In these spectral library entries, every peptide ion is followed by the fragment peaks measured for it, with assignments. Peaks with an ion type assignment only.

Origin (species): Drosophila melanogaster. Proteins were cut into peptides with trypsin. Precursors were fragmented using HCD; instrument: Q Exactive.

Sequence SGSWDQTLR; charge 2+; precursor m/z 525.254
905.446	1198 <y7>;
818.414	3521 <y6>;
632.336	10000 <y5>;
614.324	780 <y5-H2O>;
517.310	4133 <y4>;
500.283	953 <y4-NH3>;
401.200	1307 <y6-NH3 2+>;
389.251	1868 <y3>;
288.203	1155 <y2>;
274.119	1365 <internal SW>;
246.123	1970 <internal SW-CO>;
232.093	944 <b3>;
175.119	4436 <y1>;
159.092	6284 <W immonium>;
145.061	3479 <b2>;
117.066	1313 <a2>;
101.071	1005 <Q immonium>
Probability: 99%